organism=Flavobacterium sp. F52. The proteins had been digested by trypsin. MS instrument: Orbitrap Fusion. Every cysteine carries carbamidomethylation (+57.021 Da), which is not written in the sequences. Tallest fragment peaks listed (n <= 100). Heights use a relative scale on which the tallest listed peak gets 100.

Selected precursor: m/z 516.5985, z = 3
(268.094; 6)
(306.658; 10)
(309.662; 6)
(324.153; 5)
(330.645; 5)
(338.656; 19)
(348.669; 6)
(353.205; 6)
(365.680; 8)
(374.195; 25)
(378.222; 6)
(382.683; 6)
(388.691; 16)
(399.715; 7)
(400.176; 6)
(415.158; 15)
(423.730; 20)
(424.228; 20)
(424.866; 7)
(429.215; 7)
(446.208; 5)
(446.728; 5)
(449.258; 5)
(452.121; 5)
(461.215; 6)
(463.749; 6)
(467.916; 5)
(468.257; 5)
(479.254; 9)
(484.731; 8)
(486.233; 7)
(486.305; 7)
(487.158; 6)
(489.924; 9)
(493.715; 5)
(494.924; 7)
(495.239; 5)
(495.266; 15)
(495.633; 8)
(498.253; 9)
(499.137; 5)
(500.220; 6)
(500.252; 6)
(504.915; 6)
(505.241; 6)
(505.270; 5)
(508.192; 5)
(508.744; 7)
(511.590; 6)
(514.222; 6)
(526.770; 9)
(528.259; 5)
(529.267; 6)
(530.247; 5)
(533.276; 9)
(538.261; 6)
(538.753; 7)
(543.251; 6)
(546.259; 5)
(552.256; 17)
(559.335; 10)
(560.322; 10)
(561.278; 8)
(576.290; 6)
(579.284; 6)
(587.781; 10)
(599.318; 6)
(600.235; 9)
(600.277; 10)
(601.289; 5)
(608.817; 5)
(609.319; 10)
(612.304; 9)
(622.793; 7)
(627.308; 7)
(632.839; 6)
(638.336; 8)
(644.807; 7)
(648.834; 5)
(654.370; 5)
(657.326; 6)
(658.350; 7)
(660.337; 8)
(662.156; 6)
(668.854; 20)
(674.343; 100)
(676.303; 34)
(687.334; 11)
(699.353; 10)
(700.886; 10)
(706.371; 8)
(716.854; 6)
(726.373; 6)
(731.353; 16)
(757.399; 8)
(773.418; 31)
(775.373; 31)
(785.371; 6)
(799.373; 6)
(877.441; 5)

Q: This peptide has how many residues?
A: The peptide has 13 residues.

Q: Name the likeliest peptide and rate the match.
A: M(+15.99)KREDVVDNANIK - near certain, 99%

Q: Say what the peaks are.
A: y(6) at 674.34, y(7) at 773.42, y(12)²⁺ at 700.89, b(4) at 561.28, b(5) at 676.30, b(5)²⁺ at 338.66, b(6) at 775.37, b(8)²⁺ at 495.24, b(9)²⁺ at 552.26, b(10)²⁺ at 587.78, b(11)²⁺ at 644.81, y(6)-NH3 at 657.33, b(5)-CH4SO at 612.30, b(7)-NH3²⁺ at 429.22, b(8)-H2O²⁺ at 486.23, b(9)-H2O²⁺ at 543.25, prec-CH4SO³⁺ at 495.27, internal-DNAN at 415.16, internal-KRED at 529.27

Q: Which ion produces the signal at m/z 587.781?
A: The peak at m/z 587.781 is assigned to b(10)²⁺, which represents the first 10 residues (MKREDVVDNA), charge 2+.

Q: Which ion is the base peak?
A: The signal at m/z 674.343 is annotated y(6): the last 6 residues (DNANIK), charge 1+.